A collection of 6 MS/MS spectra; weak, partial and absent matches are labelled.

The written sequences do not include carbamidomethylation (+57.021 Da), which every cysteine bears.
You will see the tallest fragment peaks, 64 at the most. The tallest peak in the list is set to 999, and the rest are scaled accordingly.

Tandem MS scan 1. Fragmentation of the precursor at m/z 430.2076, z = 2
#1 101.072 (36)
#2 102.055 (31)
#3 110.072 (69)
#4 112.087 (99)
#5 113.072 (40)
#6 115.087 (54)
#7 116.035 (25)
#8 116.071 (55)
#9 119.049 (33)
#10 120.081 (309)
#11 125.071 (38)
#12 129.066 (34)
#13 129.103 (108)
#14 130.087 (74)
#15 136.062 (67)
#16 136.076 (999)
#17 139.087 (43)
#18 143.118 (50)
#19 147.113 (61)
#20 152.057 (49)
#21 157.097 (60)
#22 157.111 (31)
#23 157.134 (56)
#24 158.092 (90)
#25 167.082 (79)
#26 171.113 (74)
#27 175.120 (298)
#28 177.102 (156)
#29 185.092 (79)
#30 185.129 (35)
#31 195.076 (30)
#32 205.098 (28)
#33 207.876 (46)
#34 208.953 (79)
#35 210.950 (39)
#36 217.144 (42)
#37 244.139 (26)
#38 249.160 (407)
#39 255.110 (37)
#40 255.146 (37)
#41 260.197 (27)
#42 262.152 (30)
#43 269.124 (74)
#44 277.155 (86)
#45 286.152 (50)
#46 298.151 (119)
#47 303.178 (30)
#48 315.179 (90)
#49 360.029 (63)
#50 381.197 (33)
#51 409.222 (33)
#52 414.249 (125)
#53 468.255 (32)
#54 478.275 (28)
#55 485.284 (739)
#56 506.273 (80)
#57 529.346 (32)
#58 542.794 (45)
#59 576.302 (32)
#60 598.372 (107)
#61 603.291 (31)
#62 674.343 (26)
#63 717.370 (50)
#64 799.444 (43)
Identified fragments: 175.12 is y1 +R | 277.16 is b2 +YL | 157.11 is y1-18 | 158.09 is y1-17 | 244.14 is y2-98 | 315.18 is y3-98 | 414.25 is y4-98 | 485.28 is y5-98 | 598.37 is y6-98 | 249.16 is a2 | 143.12 is int AV-28 | 157.13 is int LA-28 | 171.11 is int AV | 185.13 is int LA | 112.09 is immonium R-17 | 136.08 is immonium Y
Match: YLAVAS(+79.97)R
Confidence: very high, 99%
Chemical formula: C35H59N10O13P; Observed mass: 858.401 Da; Residues whose order the peaks leave open: Y1-L2, A3-S6

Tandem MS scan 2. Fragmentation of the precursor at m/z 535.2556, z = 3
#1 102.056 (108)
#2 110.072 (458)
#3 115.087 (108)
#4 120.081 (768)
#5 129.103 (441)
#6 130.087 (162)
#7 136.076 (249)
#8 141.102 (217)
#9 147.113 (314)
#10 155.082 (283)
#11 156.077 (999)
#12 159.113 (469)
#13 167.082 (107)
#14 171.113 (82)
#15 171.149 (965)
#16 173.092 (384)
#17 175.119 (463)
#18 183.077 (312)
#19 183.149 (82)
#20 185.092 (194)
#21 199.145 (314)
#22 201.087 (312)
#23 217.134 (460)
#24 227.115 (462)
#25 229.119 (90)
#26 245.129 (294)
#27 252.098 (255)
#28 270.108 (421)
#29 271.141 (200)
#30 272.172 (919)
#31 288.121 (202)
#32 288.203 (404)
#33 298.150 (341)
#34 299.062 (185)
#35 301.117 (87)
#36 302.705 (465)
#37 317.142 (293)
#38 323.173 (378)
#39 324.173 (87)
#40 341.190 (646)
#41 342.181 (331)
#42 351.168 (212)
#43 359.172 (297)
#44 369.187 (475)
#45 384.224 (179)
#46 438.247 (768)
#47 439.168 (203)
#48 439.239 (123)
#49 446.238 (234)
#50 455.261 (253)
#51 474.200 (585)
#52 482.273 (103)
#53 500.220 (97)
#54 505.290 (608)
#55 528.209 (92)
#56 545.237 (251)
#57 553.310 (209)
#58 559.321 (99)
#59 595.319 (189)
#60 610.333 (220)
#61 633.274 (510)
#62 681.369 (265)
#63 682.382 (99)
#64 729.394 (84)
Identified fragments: none made
Match: unknown
Observed mass: 1602.745 Da

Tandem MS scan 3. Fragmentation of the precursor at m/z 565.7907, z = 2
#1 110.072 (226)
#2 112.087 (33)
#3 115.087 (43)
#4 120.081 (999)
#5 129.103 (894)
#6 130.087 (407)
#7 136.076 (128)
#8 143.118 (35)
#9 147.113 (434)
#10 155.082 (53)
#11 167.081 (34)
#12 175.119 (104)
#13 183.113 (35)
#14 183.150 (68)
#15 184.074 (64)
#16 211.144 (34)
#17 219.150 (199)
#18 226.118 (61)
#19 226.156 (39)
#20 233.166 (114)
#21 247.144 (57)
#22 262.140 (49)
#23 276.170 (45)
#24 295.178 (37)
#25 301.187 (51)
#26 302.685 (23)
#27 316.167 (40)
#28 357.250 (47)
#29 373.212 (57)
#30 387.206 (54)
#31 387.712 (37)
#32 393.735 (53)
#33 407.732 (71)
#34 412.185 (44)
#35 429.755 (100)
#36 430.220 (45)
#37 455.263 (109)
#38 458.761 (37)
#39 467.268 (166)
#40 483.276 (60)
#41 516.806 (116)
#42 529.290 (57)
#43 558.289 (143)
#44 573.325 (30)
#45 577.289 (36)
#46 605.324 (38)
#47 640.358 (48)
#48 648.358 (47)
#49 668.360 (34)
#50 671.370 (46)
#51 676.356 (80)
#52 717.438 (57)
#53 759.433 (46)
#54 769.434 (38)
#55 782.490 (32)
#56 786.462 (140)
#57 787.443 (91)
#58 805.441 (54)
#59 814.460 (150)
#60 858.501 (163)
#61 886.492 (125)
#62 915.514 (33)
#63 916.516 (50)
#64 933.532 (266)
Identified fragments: 147.11 is y1 +K | 357.25 is y3 +PI | 717.44 is y6 +GRF | 247.14 is b2 +VF | 129.10 is y1-18 | 130.09 is y1-17 | 786.46 is y7-98 | 393.74 is y7-98^2 | 933.53 is y8-98 | 467.27 is y8-98^2 | 316.17 is b3-98 | 529.29 is b5-98 | 676.36 is b6-98 | 387.21 is b7-98^2 | 886.49 is b8-98 | 219.15 is a2 | 516.81 is prec-98^2 | 183.15 is int PI-28 | 211.14 is int PI | 112.09 is immonium R-17 | 120.08 is immonium F | 387.71 is b7-98^2 13C
Match: VFS(+79.97)GRFPIK
Confidence: very high, 99%
Chemical formula: C51H80N13O14P; Observed mass: 1129.567 Da; Residues whose order the peaks leave open: V1-F2, G4-F6, P7-I8

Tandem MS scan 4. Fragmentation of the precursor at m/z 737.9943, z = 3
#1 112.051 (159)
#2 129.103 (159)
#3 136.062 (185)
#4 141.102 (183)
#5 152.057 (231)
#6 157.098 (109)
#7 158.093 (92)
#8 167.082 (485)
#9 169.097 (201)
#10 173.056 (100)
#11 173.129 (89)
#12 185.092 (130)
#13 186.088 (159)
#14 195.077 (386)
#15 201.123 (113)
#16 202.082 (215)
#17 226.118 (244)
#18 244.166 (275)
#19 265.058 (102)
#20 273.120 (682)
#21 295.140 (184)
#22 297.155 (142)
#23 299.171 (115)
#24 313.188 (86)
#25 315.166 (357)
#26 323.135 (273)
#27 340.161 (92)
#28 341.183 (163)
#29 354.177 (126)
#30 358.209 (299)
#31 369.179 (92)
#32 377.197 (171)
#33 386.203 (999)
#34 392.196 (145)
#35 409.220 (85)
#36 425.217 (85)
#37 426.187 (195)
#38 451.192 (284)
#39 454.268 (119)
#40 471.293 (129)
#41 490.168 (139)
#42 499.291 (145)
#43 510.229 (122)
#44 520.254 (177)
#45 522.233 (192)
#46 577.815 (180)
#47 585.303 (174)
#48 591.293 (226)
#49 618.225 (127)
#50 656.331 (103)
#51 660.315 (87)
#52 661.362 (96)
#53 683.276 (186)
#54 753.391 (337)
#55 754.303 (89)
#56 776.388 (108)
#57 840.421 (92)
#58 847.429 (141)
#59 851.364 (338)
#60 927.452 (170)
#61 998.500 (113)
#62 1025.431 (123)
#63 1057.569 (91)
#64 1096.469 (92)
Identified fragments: none made
Match: no reliable match
Observed mass: 2210.961 Da

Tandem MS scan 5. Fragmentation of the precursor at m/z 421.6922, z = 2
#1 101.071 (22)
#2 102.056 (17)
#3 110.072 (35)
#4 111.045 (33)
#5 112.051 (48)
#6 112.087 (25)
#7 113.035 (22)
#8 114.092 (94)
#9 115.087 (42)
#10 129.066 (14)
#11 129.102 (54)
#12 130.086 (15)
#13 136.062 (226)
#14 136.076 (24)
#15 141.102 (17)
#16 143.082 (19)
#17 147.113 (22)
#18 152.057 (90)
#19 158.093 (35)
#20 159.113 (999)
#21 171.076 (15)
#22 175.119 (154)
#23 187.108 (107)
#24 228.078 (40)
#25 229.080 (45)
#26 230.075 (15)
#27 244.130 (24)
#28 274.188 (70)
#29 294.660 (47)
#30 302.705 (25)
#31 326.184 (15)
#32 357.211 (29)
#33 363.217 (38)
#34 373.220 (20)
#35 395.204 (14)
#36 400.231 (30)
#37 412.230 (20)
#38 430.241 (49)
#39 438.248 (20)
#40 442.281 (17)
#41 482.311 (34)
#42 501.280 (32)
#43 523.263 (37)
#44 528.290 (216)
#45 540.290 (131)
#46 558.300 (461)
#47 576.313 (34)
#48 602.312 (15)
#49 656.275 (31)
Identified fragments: 175.12 is y1 +R | 274.19 is y2 +V | 656.28 is y6 | 187.11 is b2 +SV | 244.13 is b3 +G | 158.09 is y1-17 | 430.24 is y4-98 | 501.28 is y5-98 | 558.30 is y6-98 | 159.11 is a2 | 101.07 is int GA-28 | 129.07 is int GA | 112.09 is immonium R-17
Match: SVGAS(+79.97)SVR
Confidence: moderate, 65%
Also possible: SVGASS(+79.97)VR (very low, 35%)
Positional isomers that this scan does not fully resolve.
Observed mass: 841.370 Da

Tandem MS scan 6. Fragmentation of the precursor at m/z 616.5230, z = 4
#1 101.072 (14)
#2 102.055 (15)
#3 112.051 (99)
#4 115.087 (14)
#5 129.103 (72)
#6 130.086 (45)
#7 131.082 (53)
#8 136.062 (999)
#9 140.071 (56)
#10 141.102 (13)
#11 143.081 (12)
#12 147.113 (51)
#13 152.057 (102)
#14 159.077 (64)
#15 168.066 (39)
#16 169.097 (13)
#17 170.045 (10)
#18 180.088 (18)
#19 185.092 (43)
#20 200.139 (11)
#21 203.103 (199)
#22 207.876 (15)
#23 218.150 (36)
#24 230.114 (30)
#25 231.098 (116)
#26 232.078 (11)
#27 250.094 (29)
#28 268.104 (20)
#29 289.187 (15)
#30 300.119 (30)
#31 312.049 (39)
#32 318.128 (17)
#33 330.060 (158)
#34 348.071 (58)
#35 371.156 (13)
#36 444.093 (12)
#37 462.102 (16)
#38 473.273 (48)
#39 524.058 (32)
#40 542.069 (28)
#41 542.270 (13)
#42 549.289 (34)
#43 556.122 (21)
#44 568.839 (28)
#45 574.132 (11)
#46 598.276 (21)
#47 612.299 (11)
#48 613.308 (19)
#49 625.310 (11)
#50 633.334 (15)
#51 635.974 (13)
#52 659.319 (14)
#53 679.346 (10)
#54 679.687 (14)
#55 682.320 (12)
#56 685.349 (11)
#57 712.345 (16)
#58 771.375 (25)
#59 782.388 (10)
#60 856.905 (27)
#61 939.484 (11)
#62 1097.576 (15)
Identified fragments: none made
Match: no peptide assigned
Observed mass: 2462.063 Da

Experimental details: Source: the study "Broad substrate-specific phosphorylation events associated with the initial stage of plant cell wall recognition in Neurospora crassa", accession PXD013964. The sample analysed here came from Neurospora crassa. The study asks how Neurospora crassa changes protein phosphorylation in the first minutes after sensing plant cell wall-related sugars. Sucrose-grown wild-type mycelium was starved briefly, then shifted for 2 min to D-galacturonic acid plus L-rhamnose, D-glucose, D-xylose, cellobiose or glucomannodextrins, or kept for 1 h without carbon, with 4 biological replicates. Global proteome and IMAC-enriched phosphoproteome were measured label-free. The data come from Q Exactive.